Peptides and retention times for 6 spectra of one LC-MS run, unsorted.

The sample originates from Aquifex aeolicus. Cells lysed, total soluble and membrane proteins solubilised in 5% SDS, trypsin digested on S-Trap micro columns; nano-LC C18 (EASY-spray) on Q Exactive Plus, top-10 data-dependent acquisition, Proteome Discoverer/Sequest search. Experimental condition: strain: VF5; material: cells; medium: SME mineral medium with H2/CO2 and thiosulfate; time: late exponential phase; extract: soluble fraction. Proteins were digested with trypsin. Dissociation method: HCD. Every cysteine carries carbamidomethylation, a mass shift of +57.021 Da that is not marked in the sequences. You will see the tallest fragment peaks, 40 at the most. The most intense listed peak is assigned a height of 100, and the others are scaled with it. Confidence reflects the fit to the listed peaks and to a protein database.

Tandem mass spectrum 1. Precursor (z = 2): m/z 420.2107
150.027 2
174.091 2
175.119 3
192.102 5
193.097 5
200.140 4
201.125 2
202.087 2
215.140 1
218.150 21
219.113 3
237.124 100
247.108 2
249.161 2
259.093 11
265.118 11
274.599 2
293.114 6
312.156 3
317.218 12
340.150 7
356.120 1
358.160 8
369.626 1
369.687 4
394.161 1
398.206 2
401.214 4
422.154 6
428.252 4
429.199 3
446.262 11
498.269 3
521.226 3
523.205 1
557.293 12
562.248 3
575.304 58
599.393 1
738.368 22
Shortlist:
1. TYEEVAK [99%]
Interpreted peaks:
a2: 237.124
y5: 575.304
y6: 738.368
y2: 218.150
y5-H2O: 557.293
y3: 317.218
y4: 446.262
int EE: 259.093
b2: 265.118
int EEV: 358.160
int EEV-H2O: 340.150
int YEE: 422.154
int YE: 293.114
y6²⁺: 369.687
y4-H2O: 428.252
y2-H2O: 200.140
int EEVA: 429.199
int YEEV: 521.226
y2-NH3: 201.125
b2-H2O: 247.108
b3: 394.161
b4: 523.205
RT: 15.9 min

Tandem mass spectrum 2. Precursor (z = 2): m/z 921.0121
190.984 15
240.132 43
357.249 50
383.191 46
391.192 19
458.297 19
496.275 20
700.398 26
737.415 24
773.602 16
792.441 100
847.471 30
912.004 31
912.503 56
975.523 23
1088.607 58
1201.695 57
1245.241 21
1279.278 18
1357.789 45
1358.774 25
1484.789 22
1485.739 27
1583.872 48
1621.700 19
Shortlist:
1. EKPEGVILQFGGQTPLK [99%]
Interpreted peaks:
y15²⁺: 792.441
y10: 1088.607
y11: 1201.695
precursor-NH3²⁺: 912.503
y3: 357.249
y15: 1583.872
int PEGV: 383.191
y13: 1357.789
b2-H2O: 240.132
precursor-H2O²⁺: 912.004
y8: 847.471
y7: 700.398
y9: 975.523
b14: 1484.789
int PEGVI: 496.275
y4: 458.297
RT: 108.7 min

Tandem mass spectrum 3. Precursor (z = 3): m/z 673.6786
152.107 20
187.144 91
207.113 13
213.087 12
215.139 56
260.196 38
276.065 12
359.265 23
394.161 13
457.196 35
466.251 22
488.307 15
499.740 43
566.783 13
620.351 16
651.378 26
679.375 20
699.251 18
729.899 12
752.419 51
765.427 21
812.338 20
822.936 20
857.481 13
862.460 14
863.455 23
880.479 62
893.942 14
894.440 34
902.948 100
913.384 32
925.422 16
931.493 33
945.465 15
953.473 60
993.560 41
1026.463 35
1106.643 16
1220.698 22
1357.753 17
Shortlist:
1. LTCDATHNLLQTYEVLK [99%]
Interpreted peaks:
y15²⁺: 902.948
a2: 187.144
y7: 880.479
y16²⁺: 953.473
b2: 215.139
y6: 752.419
y8: 993.560
y2: 260.196
b9: 1026.463
b8²⁺: 457.196
y15-NH3²⁺: 894.440
b8: 913.384
y5: 651.378
y7-NH3: 863.455
y3: 359.265
y10: 1220.698
y13²⁺: 765.427
y14²⁺: 822.936
y11²⁺: 679.375
y11: 1357.753
y9: 1106.643
y4: 488.307
y7-H2O: 862.460
y15-H2O²⁺: 893.942
int TYE: 394.161
int CD: 276.065
y12²⁺: 729.899
RT: 122.0 min

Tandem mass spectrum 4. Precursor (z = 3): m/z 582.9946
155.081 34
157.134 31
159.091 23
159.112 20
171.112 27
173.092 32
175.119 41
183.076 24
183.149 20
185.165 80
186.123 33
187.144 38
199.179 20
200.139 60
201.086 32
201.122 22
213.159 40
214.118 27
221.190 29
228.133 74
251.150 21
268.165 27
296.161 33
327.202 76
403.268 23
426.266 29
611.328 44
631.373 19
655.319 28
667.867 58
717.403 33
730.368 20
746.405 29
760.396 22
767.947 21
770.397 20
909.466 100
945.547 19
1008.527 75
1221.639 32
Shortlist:
1. EAIVINVVYDIDKQK [99%]
Interpreted peaks:
y7: 909.466
int VIN: 327.202
y8: 1008.527
y11²⁺: 667.867
y10²⁺: 611.328
b3-H2O: 296.161
y12²⁺: 717.403
a2: 173.092
y10: 1221.639
b2: 201.086
y6: 746.405
b2-H2O: 183.076
y3: 403.268
y5: 631.373
RT: 141.0 min

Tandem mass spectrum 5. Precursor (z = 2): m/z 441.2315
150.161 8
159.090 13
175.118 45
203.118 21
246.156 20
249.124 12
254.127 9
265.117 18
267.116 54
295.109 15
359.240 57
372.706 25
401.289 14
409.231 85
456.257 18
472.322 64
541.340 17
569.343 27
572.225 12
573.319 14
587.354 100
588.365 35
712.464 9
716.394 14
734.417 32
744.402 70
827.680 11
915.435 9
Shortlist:
1. M(+15.99)FDILAR [99%]
Interpreted peaks:
y5: 587.354
precursor-CH4SO²⁺: 409.231
y4: 472.322
y3: 359.240
a2: 267.116
y1: 175.118
y6: 734.417
y5-H2O: 569.343
y2: 246.156
b2: 295.109
RT: 95.4 min

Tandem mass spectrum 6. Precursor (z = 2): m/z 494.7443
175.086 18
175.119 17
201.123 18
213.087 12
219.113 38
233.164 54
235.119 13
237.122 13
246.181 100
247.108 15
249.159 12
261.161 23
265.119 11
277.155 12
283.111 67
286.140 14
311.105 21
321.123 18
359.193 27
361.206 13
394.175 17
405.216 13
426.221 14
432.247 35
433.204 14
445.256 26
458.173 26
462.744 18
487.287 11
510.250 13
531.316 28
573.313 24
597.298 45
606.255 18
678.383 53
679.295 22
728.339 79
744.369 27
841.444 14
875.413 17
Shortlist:
1. M(+15.99)YFVADVK [99%]
Interpreted peaks:
y2: 246.181
a2: 283.111
y6: 678.383
y4: 432.247
y5: 531.316
b3: 458.173
b2: 311.105
precursor-CH4SO²⁺: 462.744
b3-CH4SO: 394.175
b2-CH4SO: 247.108
int VAD: 286.140
y7: 841.444
int FVAD: 433.204
y3: 361.206
RT: 77.8 min